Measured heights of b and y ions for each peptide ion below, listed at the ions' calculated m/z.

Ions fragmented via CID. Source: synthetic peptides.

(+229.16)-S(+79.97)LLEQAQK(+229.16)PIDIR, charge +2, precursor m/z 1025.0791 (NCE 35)
288.203;48 = y2
397.169;18 = b1
403.230;12 = y3
485.816;5 = y6^2+
510.253;6 = b2
516.314;8 = y4
549.845;4 = y7^2+
585.364;9 = y8^2+
613.367;70 = y5
623.337;10 = b3
649.393;11 = y9^2+
718.899;15 = b8^2+
752.379;33 = b4
767.426;24 = b9^2+
770.456;7 = y11^2+
823.968;16 = b10^2+
826.998;29 = y12^2+
880.438;45 = b5
881.481;38 = b11^2+
938.023;42 = b12^2+
951.475;54 = b6
970.625;73 = y6
1079.534;18 = b7
1098.683;24 = y7
1169.720;37 = y8
1297.779;34 = y9
1426.822;28 = y10
1436.792;36 = b8
1533.844;1 = b9
1539.906;13 = y11
1646.928;12 = b10
1652.990;16 = y12
1761.955;100 = b11
1875.039;13 = b12

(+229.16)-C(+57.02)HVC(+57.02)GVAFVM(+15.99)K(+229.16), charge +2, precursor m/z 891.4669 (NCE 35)
376.276;48 = y1
390.201;42 = b1
422.194;4 = b5^2+
470.280;1 = y6^2+
471.728;4 = b6^2+
498.791;24 = y7^2+
507.247;9 = b7^2+
523.311;23 = y2
527.260;72 = b2
580.781;4 = b8^2+
622.380;23 = y3
626.328;100 = b3
628.341;2 = y9^2+
630.315;5 = b9^2+
696.870;18 = y10^2+
703.833;6 = b10^2+
769.448;30 = y4
786.359;39 = b4
840.485;64 = y5
843.380;28 = b5
939.553;11 = y6
942.449;92 = b6
996.575;38 = y7
1013.486;51 = b7
1156.606;91 = y8
1160.554;49 = b8
1255.674;30 = y9
1259.623;56 = b9
1392.733;25 = y10
1406.658;17 = b10

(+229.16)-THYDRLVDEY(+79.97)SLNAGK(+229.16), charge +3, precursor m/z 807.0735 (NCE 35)
331.218;3 = b1
376.276;4 = y1
433.297;13 = y2
451.738;12 = b5^2+
468.277;3 = b2
504.334;13 = y3
508.280;8 = b6^2+
557.814;22 = b7^2+
615.327;100 = b8^2+
618.377;21 = y4
631.340;3 = b3
679.849;17 = b9^2+
731.461;6 = y5
746.367;25 = b4
759.376;5 = y11^2+
818.493;7 = y6
837.427;33 = y12^2+
844.880;8 = b11^2+
894.940;4 = y13^2+
901.422;9 = b12^2+
902.468;2 = b5
958.443;20 = b13^2+
976.472;5 = y14^2+
993.962;14 = b14^2+
1015.552;1 = b6
1022.472;3 = b15^2+
1045.001;4 = y15^2+
1061.523;8 = y7
1114.621;6 = b7
1190.566;9 = y8
1229.648;3 = b8
1305.593;8 = y9
1404.661;2 = y10
1517.745;1 = y11

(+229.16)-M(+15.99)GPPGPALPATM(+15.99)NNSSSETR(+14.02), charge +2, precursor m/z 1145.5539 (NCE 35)
377.206;8 = b1
434.227;5 = b2
506.257;5 = y4
531.280;3 = b3
593.289;5 = y5
614.267;3 = y11^2+
628.333;1 = b4
662.794;2 = y12^2+
680.321;6 = y6
685.354;12 = b5
754.854;2 = y14^2+
782.407;1 = b6
794.364;6 = y7
803.380;1 = y15^2+
853.444;18 = b7
880.418;3 = y17^2+
908.407;11 = y8
928.944;38 = y18^2+
957.455;33 = y19^2+
966.528;100 = b8
1055.442;11 = y9
1063.581;5 = b9
1134.618;6 = b10
1156.490;7 = y10
1227.527;2 = y11
1235.666;6 = b11
1324.580;100 = y12
1382.701;4 = b12
1437.664;15 = y13
1496.744;3 = b13
1508.701;1 = y14
1605.754;18 = y15
1610.787;3 = b14
1662.775;5 = y16
1697.819;1 = b15
1759.828;9 = y17
1784.851;1 = b16
1856.881;11 = y18
1871.883;1 = b17
1913.902;12 = y19

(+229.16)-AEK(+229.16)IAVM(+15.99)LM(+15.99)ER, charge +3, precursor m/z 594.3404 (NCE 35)
175.119;12 = y1
226.102;8 = y3^2+
301.207;11 = b1
304.162;6 = y2
394.258;44 = b3^2+
405.696;5 = y6^2+
430.250;21 = b2
451.197;65 = y3
486.318;52 = b5^2+
497.757;3 = y8^2+
535.852;92 = b6^2+
564.281;29 = y4
609.370;48 = b7^2+
665.912;56 = b8^2+
676.386;21 = y9^2+
711.316;11 = y5
739.430;58 = b9^2+
740.907;44 = y10^2+
787.508;2 = b3
803.951;100 = b10^2+
810.385;23 = y6
881.422;9 = y7
900.592;5 = b4
971.629;2 = b5
994.506;3 = y8
1070.697;2 = b6

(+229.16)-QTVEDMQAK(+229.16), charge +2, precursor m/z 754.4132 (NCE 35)
358.229;20 = b1
376.276;35 = y1
447.313;24 = y2
459.276;16 = b2
558.345;22 = b3
575.371;10 = y3
687.387;24 = b4
706.412;100 = y4
802.414;96 = b5
821.439;22 = y5
933.455;12 = b6
950.481;25 = y6
1049.550;15 = y7
1061.513;19 = b7
1132.551;24 = b8
1150.598;43 = y8

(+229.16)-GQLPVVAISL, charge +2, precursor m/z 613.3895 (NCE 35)
219.134;21 = y2
332.218;16 = y3
403.255;16 = y4
502.324;21 = y5
528.334;16 = b3
698.445;11 = y7
724.456;32 = b5
823.524;42 = b6
894.561;100 = b7
1007.645;47 = b8

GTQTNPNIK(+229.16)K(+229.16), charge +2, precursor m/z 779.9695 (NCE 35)
287.135;2 = b3
376.276;33 = y1
388.183;4 = b4
502.226;2 = b5
529.360;100 = y5^2+
586.382;41 = y6^2+
592.335;2 = b9^2+
599.278;1 = b6
636.906;37 = y7^2+
700.935;59 = y8^2+
713.321;2 = b7
733.534;53 = y2
826.405;5 = b8
846.618;9 = y3
960.661;5 = y4
1057.713;92 = y5
1171.756;4 = y6
1183.663;25 = b9
1272.804;4 = y7
1400.863;8 = y8

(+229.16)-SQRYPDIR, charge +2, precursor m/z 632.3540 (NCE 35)
288.203;66 = y2
488.756;1 = b6^2+
601.362;2 = b3
976.505;100 = b6
1089.589;1 = b7

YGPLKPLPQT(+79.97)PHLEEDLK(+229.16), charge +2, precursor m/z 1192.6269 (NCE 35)
376.276;21 = y1
489.360;15 = y2
588.297;12 = b10^2+
604.387;5 = y3
636.823;23 = b11^2+
695.844;2 = y9^2+
705.352;2 = b12^2+
733.429;6 = y4
759.874;2 = y10^2+
761.895;3 = b13^2+
769.461;2 = b7
808.400;3 = y11^2+
826.416;2 = b14^2+
862.472;6 = y5
864.942;5 = y12^2+
890.937;15 = b15^2+
913.469;2 = y13^2+
948.451;19 = b16^2+
975.556;2 = y6
977.516;17 = y14^2+
994.572;4 = b9
1004.993;16 = b17^2+
1034.058;3 = y15^2+
1082.584;3 = y16^2+
1111.095;4 = y17^2+
1112.615;4 = y7
1175.586;100 = b10
1209.668;8 = y8
1272.639;4 = b11
1390.682;79 = y9
1522.782;20 = b13
1615.793;4 = y11
1651.824;70 = b14
1780.867;38 = b15
1895.894;73 = b16

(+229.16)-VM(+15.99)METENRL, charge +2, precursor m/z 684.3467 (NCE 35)
329.239;23 = b1
402.246;100 = y3
476.274;5 = b2
531.289;5 = y4
607.315;7 = b3
618.799;61 = b8^2+
632.336;48 = y5
736.357;39 = b4
761.379;7 = y6
837.405;11 = b5
892.419;9 = y7
966.447;80 = b6
1039.455;23 = y8
1080.490;7 = b7

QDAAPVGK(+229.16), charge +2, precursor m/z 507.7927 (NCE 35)
244.093;4 = b2
315.130;38 = b3
350.731;3 = y5^2+
376.276;4 = y1
386.167;43 = b4
433.297;28 = y2
483.220;1 = b5
532.366;4 = y3
582.288;3 = b6
629.418;100 = y4
700.456;8 = y5
771.493;4 = y6

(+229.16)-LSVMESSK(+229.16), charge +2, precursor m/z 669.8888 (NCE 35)
343.254;34 = b1
376.276;20 = y1
430.286;34 = b2
463.308;17 = y2
498.765;4 = y7^2+
529.355;40 = b3
550.340;61 = y3
660.395;100 = b4
679.382;24 = y4
789.438;40 = b5
810.423;59 = y5
876.470;13 = b6
909.491;23 = y6
963.502;10 = b7
996.523;70 = y7

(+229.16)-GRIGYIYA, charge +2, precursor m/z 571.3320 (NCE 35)
253.118;23 = y2
287.192;2 = b1
307.203;4 = b4^2+
366.202;4 = y3
388.734;33 = b5^2+
428.240;1 = y7^2+
443.293;5 = b2
445.276;49 = b6^2+
526.808;100 = b7^2+
556.377;4 = b3
613.398;2 = b4
776.462;13 = b5
855.472;1 = y7
889.546;26 = b6
1052.609;1 = b7